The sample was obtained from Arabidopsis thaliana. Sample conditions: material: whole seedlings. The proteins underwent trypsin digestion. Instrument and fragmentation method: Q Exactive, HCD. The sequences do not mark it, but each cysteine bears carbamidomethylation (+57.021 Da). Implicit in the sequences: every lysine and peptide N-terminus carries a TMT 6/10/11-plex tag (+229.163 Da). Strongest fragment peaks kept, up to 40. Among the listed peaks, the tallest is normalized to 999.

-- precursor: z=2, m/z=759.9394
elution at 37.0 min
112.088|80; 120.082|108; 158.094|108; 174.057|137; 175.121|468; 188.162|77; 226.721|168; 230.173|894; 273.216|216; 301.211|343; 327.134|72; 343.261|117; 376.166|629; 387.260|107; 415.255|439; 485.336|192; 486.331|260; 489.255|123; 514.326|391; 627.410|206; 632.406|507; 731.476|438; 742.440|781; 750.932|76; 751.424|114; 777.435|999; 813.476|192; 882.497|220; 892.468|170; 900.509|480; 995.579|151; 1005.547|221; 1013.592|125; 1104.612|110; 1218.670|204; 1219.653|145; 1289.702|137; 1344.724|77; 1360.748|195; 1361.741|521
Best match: ANVLDASILW(diox)R
Confidence: 0.90
Competing matches: none in contention
Modified residues: dioxidation on W10
Monoisotopic mass: 1517.8405 Da
Mass error: +15.6 ppm
Intensity explained: 75%
Bond coverage: 9 of 10
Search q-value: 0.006
What each peak is: {"y(1)": 175.121, "y(6)": 777.435, "y(7)": 892.468, "y(8)": 1005.547, "y(9)": 1104.612, "y(10)": 1218.670, "b(1)": 301.211, "b(2)": 415.255, "b(3)": 514.326, "b(4)": 627.410, "b(5)": 742.440, "b(6)": 813.476, "b(7)": 900.509, "b(8)": 1013.592, "y(1)-NH3": 158.094, "y(2)-NH3": 376.166, "y(3)-NH3": 489.255, "b(7)-H2O": 882.497, "b(8)-H2O": 995.579, "a(1)": 273.216, "a(2)": 387.260, "a(3)": 486.331, "p-H2O²⁺": 750.932, "p-NH3²⁺": 751.424, "immonium R-NH3": 112.088, "cleaved tag": 230.173, "y(10) 13C": 1219.653}